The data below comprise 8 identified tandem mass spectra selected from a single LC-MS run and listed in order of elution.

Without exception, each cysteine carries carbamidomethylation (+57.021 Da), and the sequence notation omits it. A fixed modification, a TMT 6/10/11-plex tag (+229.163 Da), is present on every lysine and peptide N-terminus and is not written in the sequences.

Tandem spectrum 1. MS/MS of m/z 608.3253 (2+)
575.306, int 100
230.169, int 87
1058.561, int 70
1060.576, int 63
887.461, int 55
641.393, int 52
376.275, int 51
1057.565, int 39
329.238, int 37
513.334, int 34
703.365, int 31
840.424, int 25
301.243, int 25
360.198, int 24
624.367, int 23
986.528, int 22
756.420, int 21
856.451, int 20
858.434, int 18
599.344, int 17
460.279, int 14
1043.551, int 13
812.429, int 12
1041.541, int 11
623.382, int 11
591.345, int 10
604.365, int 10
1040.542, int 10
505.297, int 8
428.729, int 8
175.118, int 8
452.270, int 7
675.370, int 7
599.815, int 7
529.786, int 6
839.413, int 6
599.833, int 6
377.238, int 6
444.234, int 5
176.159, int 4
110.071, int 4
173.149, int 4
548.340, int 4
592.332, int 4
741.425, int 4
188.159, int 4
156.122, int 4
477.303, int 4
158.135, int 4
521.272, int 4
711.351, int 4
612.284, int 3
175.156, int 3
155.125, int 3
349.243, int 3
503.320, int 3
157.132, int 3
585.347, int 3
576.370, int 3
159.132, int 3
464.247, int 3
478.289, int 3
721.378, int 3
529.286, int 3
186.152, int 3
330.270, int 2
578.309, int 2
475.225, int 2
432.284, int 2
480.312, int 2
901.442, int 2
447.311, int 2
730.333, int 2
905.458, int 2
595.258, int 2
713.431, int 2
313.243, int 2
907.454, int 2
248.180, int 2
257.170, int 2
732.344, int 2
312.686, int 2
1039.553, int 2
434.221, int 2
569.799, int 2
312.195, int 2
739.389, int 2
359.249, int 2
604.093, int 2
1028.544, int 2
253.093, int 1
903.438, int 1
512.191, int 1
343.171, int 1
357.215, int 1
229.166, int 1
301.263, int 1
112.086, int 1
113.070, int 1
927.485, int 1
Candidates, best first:
* FQVHDANR - 90%
Modified residues: only the fixed ones; Calculated mass: 1214.6359 Da; Explained intensity: 20%; Species: Felis catus; Neutral mass: 1214.636 Da
Peaks accounted for:
175.118	y1
360.198	y3
475.225	y4
612.284	y5
711.351	y6
839.413	y7
377.238	b1
505.297	b2
604.365	b3
741.425	b4
856.451	b5
428.729	b5 2+
927.485	b6
464.247	b6 2+
521.272	b7 2+
343.171	y3-NH3
595.258	y5-NH3
349.243	a1
477.303	a2
576.370	a3
713.431	a4
599.815	precursor-NH3 2+
110.071	H immonium
112.086	R-NH3 immonium
230.169	intact tag

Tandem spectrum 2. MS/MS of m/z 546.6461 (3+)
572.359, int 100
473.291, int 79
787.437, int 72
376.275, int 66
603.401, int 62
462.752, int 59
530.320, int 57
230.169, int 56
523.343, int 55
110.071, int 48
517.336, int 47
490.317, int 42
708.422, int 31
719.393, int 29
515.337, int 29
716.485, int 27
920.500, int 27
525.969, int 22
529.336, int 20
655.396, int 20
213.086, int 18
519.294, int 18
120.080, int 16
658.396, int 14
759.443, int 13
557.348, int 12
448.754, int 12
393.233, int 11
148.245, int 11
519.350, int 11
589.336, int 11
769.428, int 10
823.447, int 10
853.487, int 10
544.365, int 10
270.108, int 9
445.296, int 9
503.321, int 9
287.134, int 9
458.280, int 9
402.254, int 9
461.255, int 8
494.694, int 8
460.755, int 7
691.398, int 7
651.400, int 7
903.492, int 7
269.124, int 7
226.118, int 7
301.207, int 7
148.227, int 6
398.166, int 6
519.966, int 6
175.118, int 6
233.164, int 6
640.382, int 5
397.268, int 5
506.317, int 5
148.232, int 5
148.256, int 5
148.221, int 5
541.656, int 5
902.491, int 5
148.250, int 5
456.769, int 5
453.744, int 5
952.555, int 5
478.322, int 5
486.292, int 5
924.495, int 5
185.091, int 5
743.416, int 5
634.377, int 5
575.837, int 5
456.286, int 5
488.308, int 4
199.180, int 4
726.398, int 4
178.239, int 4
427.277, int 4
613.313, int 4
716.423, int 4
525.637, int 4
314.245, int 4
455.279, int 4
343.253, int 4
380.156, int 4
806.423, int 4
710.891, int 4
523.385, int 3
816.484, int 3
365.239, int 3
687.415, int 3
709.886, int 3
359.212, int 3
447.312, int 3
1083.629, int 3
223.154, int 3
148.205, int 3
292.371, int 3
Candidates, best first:
* DPNGLPPDVQK - 90%
Modified residues: only the fixed ones; Calculated mass: 1636.9190 Da; Explained intensity: 17%; Species: Felis catus; Neutral mass: 1636.916 Da
Peaks accounted for:
376.275	y1
603.401	y3
456.769	y6 2+
613.313	b4
726.398	b5
823.447	b6
920.500	b7
806.423	b6-NH3
902.491	b7-H2O
230.169	intact tag
Apparently also in the isolation window: EVVTEHLINK (3+), giving b2 458.280, y2 490.317, b3 557.348, b4 658.396, y4 716.485, b5 787.437, b6 924.495, y7 1083.629

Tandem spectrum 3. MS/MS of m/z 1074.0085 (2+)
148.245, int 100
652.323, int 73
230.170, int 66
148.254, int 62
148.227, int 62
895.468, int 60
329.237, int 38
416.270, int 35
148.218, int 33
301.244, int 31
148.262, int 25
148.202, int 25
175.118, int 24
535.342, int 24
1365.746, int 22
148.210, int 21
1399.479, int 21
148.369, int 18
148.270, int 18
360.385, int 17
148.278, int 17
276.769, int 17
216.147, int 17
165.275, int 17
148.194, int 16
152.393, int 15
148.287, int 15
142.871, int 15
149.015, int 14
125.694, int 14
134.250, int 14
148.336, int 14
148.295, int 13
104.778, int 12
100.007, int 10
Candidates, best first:
* VSFSSASPEQMDMAFQR - 90%
Modified residues: only the fixed ones; Calculated mass: 2146.0026 Da; Explained intensity: 35%; Species: Felis catus; Neutral mass: 2146.002 Da
Peaks accounted for:
175.118	y1
652.323	y5
329.237	b1
416.270	b2
895.468	b7
301.244	a1
535.342	a3
230.170	intact tag

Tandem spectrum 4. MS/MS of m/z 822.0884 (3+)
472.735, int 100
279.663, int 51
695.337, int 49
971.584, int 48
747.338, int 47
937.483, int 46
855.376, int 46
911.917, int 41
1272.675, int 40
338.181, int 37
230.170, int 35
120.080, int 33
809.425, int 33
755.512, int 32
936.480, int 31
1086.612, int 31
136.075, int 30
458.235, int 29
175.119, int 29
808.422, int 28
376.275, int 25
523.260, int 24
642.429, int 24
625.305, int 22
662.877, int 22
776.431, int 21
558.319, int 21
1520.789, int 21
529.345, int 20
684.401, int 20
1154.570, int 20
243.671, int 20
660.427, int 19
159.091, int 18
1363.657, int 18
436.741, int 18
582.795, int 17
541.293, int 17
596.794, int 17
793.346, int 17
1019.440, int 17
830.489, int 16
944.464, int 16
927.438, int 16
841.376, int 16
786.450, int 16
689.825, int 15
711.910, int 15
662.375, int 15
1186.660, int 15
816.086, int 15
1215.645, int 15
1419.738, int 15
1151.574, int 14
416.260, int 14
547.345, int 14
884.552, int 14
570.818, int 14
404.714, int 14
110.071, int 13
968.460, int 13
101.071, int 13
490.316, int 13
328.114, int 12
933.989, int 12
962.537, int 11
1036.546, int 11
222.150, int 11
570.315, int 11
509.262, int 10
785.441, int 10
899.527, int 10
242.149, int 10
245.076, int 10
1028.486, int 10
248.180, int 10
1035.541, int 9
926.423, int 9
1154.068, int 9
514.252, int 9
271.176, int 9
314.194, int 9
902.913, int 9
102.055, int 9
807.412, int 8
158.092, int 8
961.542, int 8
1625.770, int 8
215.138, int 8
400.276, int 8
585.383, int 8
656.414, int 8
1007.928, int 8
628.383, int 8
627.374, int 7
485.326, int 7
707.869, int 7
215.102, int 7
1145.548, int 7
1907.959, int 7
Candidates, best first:
* GRDPSSDTFGEDSELLLQIR - 99%
Modified residues: only the fixed ones; Calculated mass: 2463.2444 Da; Explained intensity: 49%; Species: Felis catus; Neutral mass: 2463.243 Da
Peaks accounted for:
175.119	y1
416.260	y3
529.345	y4
642.429	y5
755.512	y6
884.552	y7
971.584	y8
1086.612	y9
1215.645	y10
1272.675	y11
1419.738	y12
1520.789	y13
222.150	b2 2+
558.319	b3
279.663	b3 2+
944.464	b7
472.735	b7 2+
523.260	b8 2+
596.794	b9 2+
625.305	b10 2+
689.825	b11 2+
747.338	b12 2+
855.376	b14 2+
911.917	b15 2+
968.460	b16 2+
158.092	y1-NH3
271.176	y2-NH3
541.293	b3-NH3
927.438	b7-NH3
1028.486	b8-NH3
514.252	b8-H2O 2+
902.913	b15-H2O 2+
816.086	precursor-H2O 3+
242.149	internal-LQ
245.076	internal-ED
101.071	Q immonium
102.055	E immonium
120.080	F immonium
230.170	intact tag

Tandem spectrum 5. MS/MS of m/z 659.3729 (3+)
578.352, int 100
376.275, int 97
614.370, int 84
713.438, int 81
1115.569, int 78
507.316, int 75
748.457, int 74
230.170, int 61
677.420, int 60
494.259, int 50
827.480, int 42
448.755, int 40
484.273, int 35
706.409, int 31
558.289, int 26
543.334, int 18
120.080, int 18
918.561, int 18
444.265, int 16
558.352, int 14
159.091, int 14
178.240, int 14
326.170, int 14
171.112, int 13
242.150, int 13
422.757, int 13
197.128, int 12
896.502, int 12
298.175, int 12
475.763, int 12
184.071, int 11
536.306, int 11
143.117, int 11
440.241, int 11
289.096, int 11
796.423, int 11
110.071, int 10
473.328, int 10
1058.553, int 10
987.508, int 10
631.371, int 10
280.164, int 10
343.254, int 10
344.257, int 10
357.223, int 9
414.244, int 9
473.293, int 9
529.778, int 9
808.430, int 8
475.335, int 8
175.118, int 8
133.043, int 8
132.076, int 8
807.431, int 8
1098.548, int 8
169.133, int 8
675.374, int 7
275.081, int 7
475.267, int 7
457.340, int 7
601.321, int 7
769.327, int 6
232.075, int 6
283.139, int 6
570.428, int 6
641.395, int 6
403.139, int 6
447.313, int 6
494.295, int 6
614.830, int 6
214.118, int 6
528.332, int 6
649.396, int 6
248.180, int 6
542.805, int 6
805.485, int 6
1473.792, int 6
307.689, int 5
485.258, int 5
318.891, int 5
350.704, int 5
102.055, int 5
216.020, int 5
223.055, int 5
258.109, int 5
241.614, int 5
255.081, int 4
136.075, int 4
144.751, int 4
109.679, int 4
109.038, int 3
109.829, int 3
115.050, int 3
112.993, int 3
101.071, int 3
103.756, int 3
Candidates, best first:
* VDVAVNCAGIAVAMK - 99%
Modified residues: only the fixed ones; Calculated mass: 1975.1000 Da; Explained intensity: 58%; Species: Felis catus; Neutral mass: 1975.097 Da
Peaks accounted for:
376.275	y1
507.316	y2
578.352	y3
677.420	y4
748.457	y5
918.561	y7
444.265	b2
543.334	b3
614.370	b4
713.438	b5
827.480	b6
987.508	b7
1058.553	b8
1115.569	b9
422.757	y6-NH3 2+
1098.548	b9-NH3
143.117	internal-VA-CO
171.112	internal-VA
214.118	internal-VN
232.075	internal-CA
242.150	internal-AGI
275.081	internal-NC
289.096	internal-CAG
403.139	internal-NCAG
133.043	C(cam) immonium
230.170	intact tag

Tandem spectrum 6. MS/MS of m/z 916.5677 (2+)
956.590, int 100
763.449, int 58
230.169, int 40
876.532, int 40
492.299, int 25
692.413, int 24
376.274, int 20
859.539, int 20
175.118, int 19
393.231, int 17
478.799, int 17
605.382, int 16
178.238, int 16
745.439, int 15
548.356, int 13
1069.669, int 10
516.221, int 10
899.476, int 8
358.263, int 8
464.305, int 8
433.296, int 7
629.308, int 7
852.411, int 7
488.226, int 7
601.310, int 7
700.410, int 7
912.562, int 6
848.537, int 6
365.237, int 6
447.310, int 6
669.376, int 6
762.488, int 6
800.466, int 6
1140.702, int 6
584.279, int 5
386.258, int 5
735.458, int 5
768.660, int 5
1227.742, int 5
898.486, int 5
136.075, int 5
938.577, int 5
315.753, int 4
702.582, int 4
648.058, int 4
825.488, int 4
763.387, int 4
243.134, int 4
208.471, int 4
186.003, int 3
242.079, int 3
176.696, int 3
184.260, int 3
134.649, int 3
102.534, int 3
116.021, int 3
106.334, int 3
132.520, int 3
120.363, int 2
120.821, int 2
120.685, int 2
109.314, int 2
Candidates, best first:
* YVISAIPPTLTAK - 99%
Modified residues: only the fixed ones; Calculated mass: 1831.1225 Da; Explained intensity: 71%; Species: Felis catus; Neutral mass: 1831.121 Da
Peaks accounted for:
376.274	y1
447.310	y2
548.356	y3
762.488	y5
859.539	y6
956.590	y7
478.799	y7 2+
1069.669	y8
1140.702	y9
1227.742	y10
393.231	b1
492.299	b2
605.382	b3
692.413	b4
763.449	b5
876.532	b6
358.263	y1-H2O
938.577	y7-H2O
745.439	b5-H2O
365.237	a1
464.305	a2
735.458	a5
848.537	a6
136.075	Y immonium
230.169	intact tag

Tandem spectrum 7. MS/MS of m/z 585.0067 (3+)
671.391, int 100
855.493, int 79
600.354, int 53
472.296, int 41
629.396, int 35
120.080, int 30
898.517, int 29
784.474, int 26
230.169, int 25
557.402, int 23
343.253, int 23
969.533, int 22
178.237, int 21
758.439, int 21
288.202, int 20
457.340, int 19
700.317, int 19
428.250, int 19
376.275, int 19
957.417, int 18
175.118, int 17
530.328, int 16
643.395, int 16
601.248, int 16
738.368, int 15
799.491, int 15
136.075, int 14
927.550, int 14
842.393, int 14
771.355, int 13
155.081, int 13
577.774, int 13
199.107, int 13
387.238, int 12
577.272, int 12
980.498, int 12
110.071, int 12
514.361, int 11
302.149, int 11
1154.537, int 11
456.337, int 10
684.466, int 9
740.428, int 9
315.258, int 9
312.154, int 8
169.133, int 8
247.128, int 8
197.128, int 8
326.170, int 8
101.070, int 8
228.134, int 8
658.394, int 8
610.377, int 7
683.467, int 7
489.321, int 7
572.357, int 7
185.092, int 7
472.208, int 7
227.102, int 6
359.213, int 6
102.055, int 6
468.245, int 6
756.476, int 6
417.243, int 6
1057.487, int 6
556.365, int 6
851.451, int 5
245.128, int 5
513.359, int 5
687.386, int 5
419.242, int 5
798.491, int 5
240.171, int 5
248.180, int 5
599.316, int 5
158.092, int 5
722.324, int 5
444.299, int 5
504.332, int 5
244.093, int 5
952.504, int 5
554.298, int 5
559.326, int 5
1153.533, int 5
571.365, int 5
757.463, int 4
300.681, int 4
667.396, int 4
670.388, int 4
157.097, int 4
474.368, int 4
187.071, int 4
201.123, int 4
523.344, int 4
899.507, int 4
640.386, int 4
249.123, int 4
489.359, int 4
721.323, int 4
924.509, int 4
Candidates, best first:
* LEQALNPEVLELR - 99%
Modified residues: only the fixed ones; Calculated mass: 1751.9984 Da; Explained intensity: 51%; Species: Felis catus; Neutral mass: 1751.998 Da
Peaks accounted for:
175.118	y1
288.202	y2
417.243	y3
530.328	y4
629.396	y5
758.439	y6
855.493	y7
428.250	y7 2+
969.533	y8
343.253	b1
472.296	b2
600.354	b3
671.391	b4
784.474	b5
898.517	b6
158.092	y1-NH3
740.428	y6-H2O
419.242	y7-H2O 2+
952.504	y8-NH3
315.258	a1
444.299	a2
572.357	a3
643.395	a4
756.476	a5
199.107	internal-PE-CO
227.102	internal-PE
228.134	internal-LN
326.170	internal-PEV
101.070	Q immonium
102.055	E immonium
230.169	intact tag

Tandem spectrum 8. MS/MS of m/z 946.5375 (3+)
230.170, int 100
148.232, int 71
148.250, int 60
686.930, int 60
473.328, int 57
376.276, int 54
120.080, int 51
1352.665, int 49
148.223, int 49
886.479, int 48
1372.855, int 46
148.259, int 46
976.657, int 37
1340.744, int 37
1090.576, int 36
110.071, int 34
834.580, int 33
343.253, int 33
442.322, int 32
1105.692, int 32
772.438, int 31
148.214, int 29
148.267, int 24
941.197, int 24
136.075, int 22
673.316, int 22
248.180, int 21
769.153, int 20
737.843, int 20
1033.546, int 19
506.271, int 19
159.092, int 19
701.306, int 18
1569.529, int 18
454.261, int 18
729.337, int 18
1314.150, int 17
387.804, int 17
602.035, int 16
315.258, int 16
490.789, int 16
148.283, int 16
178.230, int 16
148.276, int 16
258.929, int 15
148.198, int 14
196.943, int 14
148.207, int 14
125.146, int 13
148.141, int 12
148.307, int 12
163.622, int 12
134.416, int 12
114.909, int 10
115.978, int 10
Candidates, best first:
* LVSQDNFGFDLPAVEAATKK - 99%
Modified residues: only the fixed ones; Calculated mass: 2836.5943 Da; Explained intensity: 43%; Species: Felis catus; Neutral mass: 2836.591 Da
Peaks accounted for:
376.276	y1
834.580	y3
976.657	y5
1105.692	y6
1372.855	y9
686.930	y9 2+
343.253	b1
442.322	b2
772.438	b5
886.479	b6
1033.546	b7
1090.576	b8
1352.665	b10
315.258	a1
120.080	F immonium
230.170	intact tag

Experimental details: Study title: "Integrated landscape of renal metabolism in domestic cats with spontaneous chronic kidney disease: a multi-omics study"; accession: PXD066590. organism=Felis catus. The study profiles metabolic reprogramming in the kidneys of domestic cats with spontaneous chronic kidney disease, comparing healthy controls, early-stage (IRIS 1/2) and late-stage (IRIS 3/4) CKD. Renal cortex and medulla proteomes were measured with TMT 6-plex multiplexing, with pooled reference channels in every set, alongside serum metabolomics and tissue RNA-seq. Sample details: material: kidney cortex. Digestion of the proteins employed trypsin. Mass spectrometer: Orbitrap Fusion Lumos.